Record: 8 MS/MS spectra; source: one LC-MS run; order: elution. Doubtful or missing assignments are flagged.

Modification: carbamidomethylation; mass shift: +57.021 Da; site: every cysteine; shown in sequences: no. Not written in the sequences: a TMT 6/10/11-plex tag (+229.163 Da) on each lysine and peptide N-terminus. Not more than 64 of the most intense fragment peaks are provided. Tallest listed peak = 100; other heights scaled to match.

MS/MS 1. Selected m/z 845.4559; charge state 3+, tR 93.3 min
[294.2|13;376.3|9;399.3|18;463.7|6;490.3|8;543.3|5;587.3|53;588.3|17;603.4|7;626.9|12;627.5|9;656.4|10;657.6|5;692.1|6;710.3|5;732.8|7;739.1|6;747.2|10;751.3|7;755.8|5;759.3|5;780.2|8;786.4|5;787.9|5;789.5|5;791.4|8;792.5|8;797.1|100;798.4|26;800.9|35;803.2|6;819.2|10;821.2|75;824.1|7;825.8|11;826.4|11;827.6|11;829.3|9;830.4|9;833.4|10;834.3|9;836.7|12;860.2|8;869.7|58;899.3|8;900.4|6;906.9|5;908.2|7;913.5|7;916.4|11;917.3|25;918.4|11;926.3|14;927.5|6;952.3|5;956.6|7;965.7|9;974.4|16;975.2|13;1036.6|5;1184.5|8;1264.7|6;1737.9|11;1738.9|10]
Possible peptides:
1. TLVLSSSPTS[Phospho]PTQEPLPGGK (confidence 0.85)
2. TLVLSSSPT[Phospho]SPTQEPLPGGK (confidence 0.05)
The doubt is over which residue is modified.
Residues the ladder does not order: T1-V3, P8-T9, P11-Q13, P15-L16
Fragment ions for the leading candidate:
[294.2|13 = y_4++;376.3|9 = y_1;399.3|18 = y_6++;463.7|6 = y_7++;490.3|8 = y_3;543.3|5 = b_3;587.3|53 = y_4;588.3|17 = y_4 13C;603.4|7 = ?;626.9|12 = y_10++;627.5|9 = ?;656.4|10 = b_4;657.6|5 = ?;692.1|6 = b_12-H3PO4++;710.3|5 = y_11++;732.8|7 = ?;739.1|6 = ?;747.2|10 = ?;751.3|7 = ?;755.8|5 = b_13-H3PO4++;759.3|5 = ?;780.2|8 = ?;786.4|5 = ?;787.9|5 = ?;789.5|5 = ?;791.4|8 = ?;792.5|8 = ?;797.1|100 = y_6;798.4|26 = ?;800.9|35 = ?;803.2|6 = ?;819.2|10 = ?;821.2|75 = ?;824.1|7 = ?;825.8|11 = ?;826.4|11 = ?;827.6|11 = ?;829.3|9 = ?;830.4|9 = ?;833.4|10 = ?;834.3|9 = ?;836.7|12 = ?;860.2|8 = b_14-H2O++;869.7|58 = b_14++;899.3|8 = ?;900.4|6 = ?;906.9|5 = ?;908.2|7 = ?;913.5|7 = ?;916.4|11 = ?;917.3|25 = b_7;918.4|11 = b_7 13C;926.3|14 = y_7;927.5|6 = y_7 13C;952.3|5 = ?;956.6|7 = ?;965.7|9 = ?;974.4|16 = b_16++ or b_17-H3PO4++;975.2|13 = ?;1036.6|5 = y_8-H2O;1184.5|8 = b_10-H3PO4;1264.7|6 = ?;1737.9|11 = b_14;1738.9|10 = b_14 13C]

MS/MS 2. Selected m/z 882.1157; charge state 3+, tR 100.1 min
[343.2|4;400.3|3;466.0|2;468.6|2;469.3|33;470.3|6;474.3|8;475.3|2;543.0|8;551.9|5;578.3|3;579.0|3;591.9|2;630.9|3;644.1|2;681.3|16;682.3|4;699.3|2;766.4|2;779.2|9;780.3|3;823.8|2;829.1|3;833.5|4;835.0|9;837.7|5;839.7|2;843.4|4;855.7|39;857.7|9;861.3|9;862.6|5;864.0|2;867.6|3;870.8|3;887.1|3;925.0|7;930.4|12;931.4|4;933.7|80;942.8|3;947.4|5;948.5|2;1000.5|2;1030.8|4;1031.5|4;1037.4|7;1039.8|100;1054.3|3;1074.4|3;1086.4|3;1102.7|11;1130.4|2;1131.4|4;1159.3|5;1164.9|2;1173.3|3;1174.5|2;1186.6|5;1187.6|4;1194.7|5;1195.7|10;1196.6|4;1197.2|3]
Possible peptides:
1. LGS[Phospho]PDYGNSALLSLPGYRPTTR (confidence 0.99)
Residues the ladder does not order: P4-D5, Y6-N8, S9-L11, L12-L14, P15-R18, P19-R22
Fragment ions:
[343.2|4 = b_1;400.3|3 = b_2;466.0|2 = ?;468.6|2 = ?;469.3|33 = b_3-H3PO4;470.3|6 = b_3-H3PO4 13C;474.3|8 = y_4;475.3|2 = y_4 13C;543.0|8 = ?;551.9|5 = ?;578.3|3 = ?;579.0|3 = ?;591.9|2 = ?;630.9|3 = y_11++;644.1|2 = ?;681.3|16 = b_5-H3PO4;682.3|4 = b_5-H3PO4 13C;699.3|2 = ?;766.4|2 = y_14++;779.2|9 = b_5;780.3|3 = b_5 13C;823.8|2 = ?;829.1|3 = ?;833.5|4 = ?;835.0|9 = ?;837.7|5 = ?;839.7|2 = ?;843.4|4 = ?;855.7|39 = ?;857.7|9 = ?;861.3|9 = ?;862.6|5 = ?;864.0|2 = ?;867.6|3 = ?;870.8|3 = ?;887.1|3 = ?;925.0|7 = ?;930.4|12 = y_8-NH3;931.4|4 = y_8-NH3 13C;933.7|80 = y_17++;942.8|3 = ?;947.4|5 = y_8;948.5|2 = y_8 13C;1000.5|2 = ?;1030.8|4 = ?;1031.5|4 = ?;1037.4|7 = ?;1039.8|100 = y_19++;1054.3|3 = ?;1074.4|3 = ?;1086.4|3 = ?;1102.7|11 = y_21-H3PO4++;1130.4|2 = ?;1131.4|4 = ?;1159.3|5 = ?;1164.9|2 = ?;1173.3|3 = ?;1174.5|2 = ?;1186.6|5 = b_21-H3PO4++;1187.6|4 = ?;1194.7|5 = ?;1195.7|10 = ?;1196.6|4 = ?;1197.2|3 = ?]

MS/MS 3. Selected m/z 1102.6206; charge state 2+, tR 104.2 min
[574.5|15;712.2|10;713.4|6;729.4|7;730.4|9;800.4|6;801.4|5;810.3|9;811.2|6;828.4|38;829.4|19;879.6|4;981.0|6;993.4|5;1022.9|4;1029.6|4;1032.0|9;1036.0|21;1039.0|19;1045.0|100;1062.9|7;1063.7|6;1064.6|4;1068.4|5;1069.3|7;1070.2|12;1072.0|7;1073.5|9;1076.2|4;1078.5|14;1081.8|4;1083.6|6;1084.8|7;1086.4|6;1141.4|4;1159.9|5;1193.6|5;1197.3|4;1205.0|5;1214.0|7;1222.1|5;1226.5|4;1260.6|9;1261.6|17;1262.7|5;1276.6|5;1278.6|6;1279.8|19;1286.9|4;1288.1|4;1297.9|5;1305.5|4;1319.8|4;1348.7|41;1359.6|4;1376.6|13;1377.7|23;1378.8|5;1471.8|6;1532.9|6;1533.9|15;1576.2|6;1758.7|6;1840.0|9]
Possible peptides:
1. TPITSVPLGPLASS[Phospho]PTK (confidence 0.75)
2. TPITSVPLGPLAS[Phospho]SPTK (confidence 0.10)
The doubt is over which residue is modified.
Fragment ions for the leading candidate:
[574.5|15 = y_3;712.2|10 = ?;713.4|6 = ?;729.4|7 = b_5;730.4|9 = y_5-H3PO4;800.4|6 = a_6;801.4|5 = ?;810.3|9 = b_6-H2O or y_5-H2O;811.2|6 = ?;828.4|38 = y_5;829.4|19 = y_5 13C;879.6|4 = ?;981.0|6 = ?;993.4|5 = ?;1022.9|4 = ?;1029.6|4 = ?;1032.0|9 = ?;1036.0|21 = ?;1039.0|19 = ?;1045.0|100 = ?;1062.9|7 = ?;1063.7|6 = ?;1064.6|4 = ?;1068.4|5 = y_9-H3PO4;1069.3|7 = ?;1070.2|12 = ?;1072.0|7 = ?;1073.5|9 = ?;1076.2|4 = ?;1078.5|14 = ?;1081.8|4 = ?;1083.6|6 = ?;1084.8|7 = ?;1086.4|6 = ?;1141.4|4 = ?;1159.9|5 = ?;1193.6|5 = ?;1197.3|4 = ?;1205.0|5 = ?;1214.0|7 = ?;1222.1|5 = ?;1226.5|4 = ?;1260.6|9 = ?;1261.6|17 = y_10-H2O;1262.7|5 = ?;1276.6|5 = ?;1278.6|6 = y_11-H3PO4;1279.8|19 = y_10;1286.9|4 = ?;1288.1|4 = ?;1297.9|5 = ?;1305.5|4 = ?;1319.8|4 = ?;1348.7|41 = ?;1359.6|4 = ?;1376.6|13 = y_11;1377.7|23 = y_12-H3PO4;1378.8|5 = y_12-H3PO4 13C;1471.8|6 = ?;1532.9|6 = b_14-H3PO4;1533.9|15 = ?;1576.2|6 = ?;1758.7|6 = ?;1840.0|9 = ?]

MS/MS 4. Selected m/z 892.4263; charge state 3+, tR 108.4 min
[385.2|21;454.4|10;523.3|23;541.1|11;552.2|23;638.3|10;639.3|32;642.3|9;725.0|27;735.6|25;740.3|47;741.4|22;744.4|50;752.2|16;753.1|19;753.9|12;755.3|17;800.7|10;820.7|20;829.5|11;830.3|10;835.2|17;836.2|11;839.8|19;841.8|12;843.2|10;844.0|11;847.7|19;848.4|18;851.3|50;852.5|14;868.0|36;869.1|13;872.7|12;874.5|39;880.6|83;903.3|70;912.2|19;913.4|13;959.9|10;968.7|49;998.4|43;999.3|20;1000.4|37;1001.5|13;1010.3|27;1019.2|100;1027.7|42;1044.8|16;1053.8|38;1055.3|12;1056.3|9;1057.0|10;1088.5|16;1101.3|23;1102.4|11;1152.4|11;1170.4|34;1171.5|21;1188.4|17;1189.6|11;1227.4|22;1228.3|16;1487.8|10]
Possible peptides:
1. SSYANVFGDGPYSTFLTSS[Phospho]PIR (confidence 0.95)
2. SSYANVFGDGPYSTFLTS[Phospho]SPIR (confidence 0.05)
The doubt is over which residue is modified.
Residues the ladder does not order: S1-A4, G8-D9, P11-Y12, S13-T14, F15-L16, P20-R22
Fragment ions for the leading candidate:
[385.2|21 = y_3;454.4|10 = ?;523.3|23 = ?;541.1|11 = ?;552.2|23 = y_4;638.3|10 = b_4;639.3|32 = y_5;642.3|9 = y_6-H3PO4;725.0|27 = y_12++;735.6|25 = ?;740.3|47 = y_6;741.4|22 = y_6 13C;744.4|50 = b_12++;752.2|16 = b_5;753.1|19 = ?;753.9|12 = ?;755.3|17 = y_7-H3PO4;800.7|10 = ?;820.7|20 = ?;829.5|11 = b_14-H2O++;830.3|10 = ?;835.2|17 = ?;836.2|11 = ?;839.8|19 = y_15++;841.8|12 = ?;843.2|10 = ?;844.0|11 = ?;847.7|19 = ?;848.4|18 = ?;851.3|50 = b_6;852.5|14 = b_6 13C;868.0|36 = ?;869.1|13 = ?;872.7|12 = ?;874.5|39 = ?;880.6|83 = ?;903.3|70 = ?;912.2|19 = ?;913.4|13 = ?;959.9|10 = ?;968.7|49 = b_16++;998.4|43 = b_7;999.3|20 = b_7 13C;1000.4|37 = y_8;1001.5|13 = y_8 13C;1010.3|27 = ?;1019.2|100 = b_17++ or y_18++;1027.7|42 = ?;1044.8|16 = ?;1053.8|38 = ?;1055.3|12 = b_8 or y_19++;1056.3|9 = ?;1057.0|10 = ?;1088.5|16 = ?;1101.3|23 = ?;1102.4|11 = ?;1152.4|11 = b_9-H2O;1170.4|34 = b_9;1171.5|21 = b_9 13C;1188.4|17 = y_10;1189.6|11 = y_10 13C;1227.4|22 = b_10;1228.3|16 = b_10 13C;1487.8|10 = ?]

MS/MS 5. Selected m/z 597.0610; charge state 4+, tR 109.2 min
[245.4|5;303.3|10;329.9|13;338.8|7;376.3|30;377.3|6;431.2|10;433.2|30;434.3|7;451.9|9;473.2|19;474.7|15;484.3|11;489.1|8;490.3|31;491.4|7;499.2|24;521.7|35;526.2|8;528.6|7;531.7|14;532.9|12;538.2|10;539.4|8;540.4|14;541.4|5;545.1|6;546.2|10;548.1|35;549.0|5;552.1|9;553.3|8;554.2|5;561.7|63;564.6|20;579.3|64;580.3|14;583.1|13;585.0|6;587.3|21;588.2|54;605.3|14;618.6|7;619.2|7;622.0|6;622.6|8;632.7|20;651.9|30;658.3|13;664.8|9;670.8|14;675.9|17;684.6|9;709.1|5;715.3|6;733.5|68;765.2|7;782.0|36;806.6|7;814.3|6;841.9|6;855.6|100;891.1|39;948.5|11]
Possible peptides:
1. TMIIS[Phospho]PERLDPFADGGK (confidence 0.80)
2. T[Phospho]MIISPERLDPFADGGK (confidence 0.15)
The doubt is over which residue is modified.
Fragment ions for the leading candidate:
[245.4|5 = ?;303.3|10 = y_4++ or a_1;329.9|13 = ?;338.8|7 = y_5++;376.3|30 = y_1;377.3|6 = y_1 13C;431.2|10 = ?;433.2|30 = y_2;434.3|7 = y_2 13C;451.9|9 = ?;473.2|19 = y_3-NH3;474.7|15 = ?;484.3|11 = ?;489.1|8 = ?;490.3|31 = y_3;491.4|7 = y_3 13C;499.2|24 = ?;521.7|35 = ?;526.2|8 = ?;528.6|7 = ?;531.7|14 = ?;532.9|12 = ?;538.2|10 = ?;539.4|8 = ?;540.4|14 = ?;541.4|5 = ?;545.1|6 = ?;546.2|10 = ?;548.1|35 = ?;549.0|5 = ?;552.1|9 = ?;553.3|8 = ?;554.2|5 = ?;561.7|63 = ?;564.6|20 = ?;579.3|64 = ?;580.3|14 = ?;583.1|13 = ?;585.0|6 = ?;587.3|21 = y_4-H2O;588.2|54 = ?;605.3|14 = y_4;618.6|7 = ?;619.2|7 = b_8++;622.0|6 = ?;622.6|8 = ?;632.7|20 = ?;651.9|30 = ?;658.3|13 = y_5-H2O;664.8|9 = ?;670.8|14 = ?;675.9|17 = b_9++;684.6|9 = b_10-H3PO4++;709.1|5 = ?;715.3|6 = ?;733.5|68 = b_10++;765.2|7 = ?;782.0|36 = b_11++;806.6|7 = b_12-H3PO4++;814.3|6 = ?;841.9|6 = b_13-H3PO4++;855.6|100 = b_12++;891.1|39 = b_13++;948.5|11 = b_14++]

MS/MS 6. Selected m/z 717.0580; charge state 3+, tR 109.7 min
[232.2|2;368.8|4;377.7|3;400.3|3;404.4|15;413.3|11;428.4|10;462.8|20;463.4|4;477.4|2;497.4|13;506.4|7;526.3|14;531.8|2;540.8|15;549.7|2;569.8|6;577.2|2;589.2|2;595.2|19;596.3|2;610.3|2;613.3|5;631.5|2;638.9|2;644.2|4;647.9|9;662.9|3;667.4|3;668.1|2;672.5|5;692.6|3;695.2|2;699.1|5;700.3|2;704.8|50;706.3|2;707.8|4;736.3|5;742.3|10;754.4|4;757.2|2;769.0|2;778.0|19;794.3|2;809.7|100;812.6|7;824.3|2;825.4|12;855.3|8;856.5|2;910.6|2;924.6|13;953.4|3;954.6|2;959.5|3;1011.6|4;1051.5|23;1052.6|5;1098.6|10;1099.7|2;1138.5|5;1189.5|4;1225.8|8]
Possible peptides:
1. GLPLGSAVSSPVLFS[Phospho]PVGR (confidence 0.99)
Residues the ladder does not order: G1-L2, P3-L4, P11-V12, S15-V17, G18-R19
Fragment ions:
[232.2|2 = y_2;368.8|4 = ?;377.7|3 = ?;400.3|3 = b_2;404.4|15 = ?;413.3|11 = b_7++;428.4|10 = y_4 or y_7++;462.8|20 = b_8++;463.4|4 = ?;477.4|2 = y_9-H3PO4++;497.4|13 = ?;506.4|7 = b_9++;526.3|14 = y_9++;531.8|2 = ?;540.8|15 = b_10-H2O++;549.7|2 = ?;569.8|6 = y_10++;577.2|2 = y_5-H2O;589.2|2 = ?;595.2|19 = y_5;596.3|2 = y_5 13C;610.3|2 = b_4;613.3|5 = y_11++;631.5|2 = ?;638.9|2 = b_12-H2O++;644.2|4 = y_6-H3PO4;647.9|9 = b_12++;662.9|3 = y_12++;667.4|3 = b_5;668.1|2 = ?;672.5|5 = ?;692.6|3 = ?;695.2|2 = ?;699.1|5 = ?;700.3|2 = ?;704.8|50 = b_13++;706.3|2 = ?;707.8|4 = ?;736.3|5 = ?;742.3|10 = y_6;754.4|4 = b_6;757.2|2 = y_7-H3PO4;769.0|2 = b_14-H2O++;778.0|19 = b_14++ or y_16-H3PO4++;794.3|2 = ?;809.7|100 = ?;812.6|7 = b_15-H3PO4++;824.3|2 = ?;825.4|12 = b_7;855.3|8 = y_7;856.5|2 = y_8-H3PO4;910.6|2 = ?;924.6|13 = b_8;953.4|3 = y_9-H3PO4;954.6|2 = ?;959.5|3 = b_17++;1011.6|4 = b_9;1051.5|23 = y_9;1052.6|5 = y_9 13C;1098.6|10 = b_10;1099.7|2 = b_10 13C;1138.5|5 = y_10;1189.5|4 = ?;1225.8|8 = y_11]

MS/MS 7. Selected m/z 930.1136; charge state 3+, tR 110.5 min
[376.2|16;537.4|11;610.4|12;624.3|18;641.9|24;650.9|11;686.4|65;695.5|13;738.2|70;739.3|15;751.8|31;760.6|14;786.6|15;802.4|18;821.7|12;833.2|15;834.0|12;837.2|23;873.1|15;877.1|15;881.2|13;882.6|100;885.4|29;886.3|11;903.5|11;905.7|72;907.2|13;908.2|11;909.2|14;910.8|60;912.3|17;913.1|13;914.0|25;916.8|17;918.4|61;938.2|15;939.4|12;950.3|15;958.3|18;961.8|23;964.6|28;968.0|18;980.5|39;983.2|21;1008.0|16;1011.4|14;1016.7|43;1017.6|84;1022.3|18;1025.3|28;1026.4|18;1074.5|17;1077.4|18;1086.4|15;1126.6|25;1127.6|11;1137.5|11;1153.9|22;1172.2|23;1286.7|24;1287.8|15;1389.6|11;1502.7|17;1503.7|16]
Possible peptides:
1. ELGAMAFS[Phospho]TTAINFSTVNSSAGFR (confidence 0.55)
2. ELGAMAFSTT[Phospho]AINFSTVNSSAGFR (confidence 0.30)
3. ELGAMAFST[Phospho]TAINFSTVNSSAGFR (confidence 0.10)
The doubt is over which residue is modified.
Fragment ions for the leading candidate:
[376.2|16 = ?;537.4|11 = y_5;610.4|12 = ?;624.3|18 = y_6;641.9|24 = ?;650.9|11 = ?;686.4|65 = ?;695.5|13 = ?;738.2|70 = y_7;739.3|15 = y_7 13C;751.8|31 = b_12++;760.6|14 = ?;786.6|15 = y_15++;802.4|18 = b_6;821.7|12 = ?;833.2|15 = ?;834.0|12 = ?;837.2|23 = y_8 or y_16++;873.1|15 = ?;877.1|15 = b_15-H3PO4++;881.2|13 = ?;882.6|100 = b_14++;885.4|29 = ?;886.3|11 = ?;903.5|11 = ?;905.7|72 = ?;907.2|13 = ?;908.2|11 = ?;909.2|14 = ?;910.8|60 = ?;912.3|17 = ?;913.1|13 = ?;914.0|25 = ?;916.8|17 = b_15-H2O++;918.4|61 = ?;938.2|15 = ?;939.4|12 = ?;950.3|15 = ?;958.3|18 = ?;961.8|23 = ?;964.6|28 = ?;968.0|18 = ?;980.5|39 = y_19-H3PO4++;983.2|21 = ?;1008.0|16 = ?;1011.4|14 = ?;1016.7|43 = ?;1017.6|84 = ?;1022.3|18 = ?;1025.3|28 = y_10;1026.4|18 = y_10 13C;1074.5|17 = ?;1077.4|18 = b_19-H3PO4++;1086.4|15 = ?;1126.6|25 = b_19++;1127.6|11 = ?;1137.5|11 = ?;1153.9|22 = ?;1172.2|23 = ?;1286.7|24 = y_12;1287.8|15 = y_12 13C;1389.6|11 = b_11;1502.7|17 = b_12;1503.7|16 = b_12 13C]

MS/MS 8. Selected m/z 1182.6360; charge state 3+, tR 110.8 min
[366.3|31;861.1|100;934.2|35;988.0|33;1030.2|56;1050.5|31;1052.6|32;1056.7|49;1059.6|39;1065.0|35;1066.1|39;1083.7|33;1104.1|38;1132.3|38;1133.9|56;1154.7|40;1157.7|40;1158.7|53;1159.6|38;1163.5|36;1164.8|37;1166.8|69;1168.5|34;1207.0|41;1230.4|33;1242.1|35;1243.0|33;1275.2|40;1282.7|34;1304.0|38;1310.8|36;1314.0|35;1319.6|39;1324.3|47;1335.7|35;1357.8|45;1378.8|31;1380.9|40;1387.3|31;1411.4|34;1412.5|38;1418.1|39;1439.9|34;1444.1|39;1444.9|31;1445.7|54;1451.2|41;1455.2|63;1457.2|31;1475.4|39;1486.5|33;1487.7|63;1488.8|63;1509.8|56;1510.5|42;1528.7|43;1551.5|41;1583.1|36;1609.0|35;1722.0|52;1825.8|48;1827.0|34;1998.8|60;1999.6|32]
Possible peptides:
1. NAIAITNISSSDAPLQPLVSS[Phospho]PSLQAAVDK (confidence 0.70)
2. NAIAITNISSSDAPLQPLVS[Phospho]SPSLQAAVDK (confidence 0.15)
3. another sequence or form (confidence 0.15)
The doubt is over which residue is modified.
Fragment ions for the leading candidate:
[366.3|31 = ?;861.1|100 = ?;934.2|35 = ?;988.0|33 = ?;1030.2|56 = y_17++;1050.5|31 = ?;1052.6|32 = ?;1056.7|49 = ?;1059.6|39 = ?;1065.0|35 = ?;1066.1|39 = y_18++;1083.7|33 = ?;1104.1|38 = ?;1132.3|38 = ?;1133.9|56 = ?;1154.7|40 = ?;1157.7|40 = y_9;1158.7|53 = ?;1159.6|38 = ?;1163.5|36 = ?;1164.8|37 = ?;1166.8|69 = y_20++;1168.5|34 = ?;1207.0|41 = ?;1230.4|33 = ?;1242.1|35 = ?;1243.0|33 = ?;1275.2|40 = ?;1282.7|34 = ?;1304.0|38 = ?;1310.8|36 = ?;1314.0|35 = ?;1319.6|39 = ?;1324.3|47 = y_10;1335.7|35 = ?;1357.8|45 = ?;1378.8|31 = ?;1380.9|40 = ?;1387.3|31 = ?;1411.4|34 = y_11;1412.5|38 = ?;1418.1|39 = y_25++;1439.9|34 = ?;1444.1|39 = ?;1444.9|31 = ?;1445.7|54 = ?;1451.2|41 = ?;1455.2|63 = ?;1457.2|31 = ?;1475.4|39 = ?;1486.5|33 = ?;1487.7|63 = b_13;1488.8|63 = b_13 13C;1509.8|56 = y_27++;1510.5|42 = y_12;1528.7|43 = b_28++;1551.5|41 = ?;1583.1|36 = ?;1609.0|35 = ?;1722.0|52 = ?;1825.8|48 = b_16;1827.0|34 = b_16 13C;1998.8|60 = ?;1999.6|32 = ?]

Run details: The sample was sourced from Homo sapiens. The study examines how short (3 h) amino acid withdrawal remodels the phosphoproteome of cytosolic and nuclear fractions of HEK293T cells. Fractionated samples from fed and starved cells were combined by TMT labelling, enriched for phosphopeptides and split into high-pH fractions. Recorded for this sample: strain: HEK293T; material: cells; extract: phosphopeptide enrichment (Fe-NTA); fraction: 1. Digestion protease: trypsin. For these measurements the instrument was Orbitrap Fusion Lumos and fragmentation was done by CID. Low-resolution MS/MS; allow 0.5 m/z on fragment masses.